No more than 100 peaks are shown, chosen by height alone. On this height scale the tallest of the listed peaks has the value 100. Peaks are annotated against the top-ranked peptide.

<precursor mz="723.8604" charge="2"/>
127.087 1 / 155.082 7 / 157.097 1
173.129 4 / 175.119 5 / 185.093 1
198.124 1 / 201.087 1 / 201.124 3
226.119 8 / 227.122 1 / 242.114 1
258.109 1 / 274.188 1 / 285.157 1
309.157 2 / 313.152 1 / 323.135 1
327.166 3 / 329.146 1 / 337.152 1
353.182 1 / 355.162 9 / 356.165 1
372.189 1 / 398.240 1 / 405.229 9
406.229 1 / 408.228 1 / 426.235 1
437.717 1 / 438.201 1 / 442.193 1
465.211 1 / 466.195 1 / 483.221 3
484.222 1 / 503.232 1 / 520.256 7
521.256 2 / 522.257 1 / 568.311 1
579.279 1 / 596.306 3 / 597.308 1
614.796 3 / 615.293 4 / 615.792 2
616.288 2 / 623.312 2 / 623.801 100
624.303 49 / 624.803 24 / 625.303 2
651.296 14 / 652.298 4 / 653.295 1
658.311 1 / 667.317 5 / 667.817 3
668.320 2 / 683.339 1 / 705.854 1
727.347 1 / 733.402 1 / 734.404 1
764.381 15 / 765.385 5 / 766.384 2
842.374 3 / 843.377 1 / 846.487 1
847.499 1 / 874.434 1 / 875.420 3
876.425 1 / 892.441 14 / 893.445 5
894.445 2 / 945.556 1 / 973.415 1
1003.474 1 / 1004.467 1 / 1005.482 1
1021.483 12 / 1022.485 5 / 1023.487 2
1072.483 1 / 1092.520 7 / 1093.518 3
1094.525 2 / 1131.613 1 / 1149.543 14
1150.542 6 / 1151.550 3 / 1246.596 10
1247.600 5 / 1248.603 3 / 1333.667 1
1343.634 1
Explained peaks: 623.80 -> y11++ | 624.30 -> y11++ M+1 | 624.80 -> y11++ M+2 | 764.38 -> y6 | 1149.54 -> y10 | 651.30 -> y5 | 892.44 -> y7 | 1021.48 -> y8 | 1246.60 -> y11 | 355.16 -> internal PGAQ(+0.98) | 405.23 -> y3 | 226.12 -> internal PGA | 1092.52 -> y9 | 155.08 -> internal PG | 520.26 -> y4 | 1150.54 -> y10 M+1 | 667.32 -> y12++ | 1022.49 -> y8 M+1 | 893.45 -> y7 M+1 | 175.12 -> y1 | 765.39 -> y6 M+1 | 1247.60 -> y11 M+1 | 615.29 -> y11-NH3++ | 652.30 -> y5 M+1 | 173.13 -> a2 | 483.22 -> internal PGAQ(+0.98)Q | 614.80 -> y11-H2O++ | 875.42 -> y7-NH3 | 1093.52 -> y9 M+1 | 596.31 -> internal PGAQ(+0.98)QL | 1248.60 -> y11 M+2 | 201.12 -> b2 | 1151.55 -> y10 M+2 | 667.82 -> y12++ M+1 | 625.30 -> y11++ M+3 | 615.79 -> y11-NH3++ M+1 | 521.26 -> y4 M+1 | 894.45 -> y7 M+2 | 1023.49 -> y8 M+2 | 668.32 -> y12++ M+2 | 766.38 -> y6 M+2 | 1094.53 -> y9 M+2 | 616.29 -> y11-NH3++ M+2 | 258.11 -> internal Q(+0.98)Q | 274.19 -> y2 | 876.43 -> y7-NH3 M+1 | 874.43 -> y7-H2O | 1003.47 -> y8-H2O | 356.17 -> internal PGAQ(+0.98) M+1 | 313.15 -> internal SPGA | 127.09 -> internal PG-CO | 406.23 -> y3 M+1 | 597.31 -> internal PGAQ(+0.98)QL M+1 | 242.11 -> internal SPG | 201.09 -> internal AQ(+0.98) | 522.26 -> y4 M+2 | 157.10 -> internal SP-CO | 484.22 -> internal PGAQ(+0.98)Q M+1 | 227.12 -> internal PGA M+1 | 426.24 -> b5 | 408.23 -> b5-H2O | 437.72 -> y7-H2O++ | 683.34 -> b7 | 185.09 -> internal SP | 503.23 -> y4-NH3 | 658.31 -> y12-H2O++ | 398.24 -> a5 | 329.15 -> internal AQ(+0.98)Q
Likeliest peptide: LSPGAQ(+0.98)QLMDMVR
Probability correct: 0.99
Formula: C60H103N17O20S2
Species: Homo sapiens
Stretches of unproven order: none

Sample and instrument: Source species: Homo sapiens. Proteolysis: trypsin. Method used for fragmentation: HCD.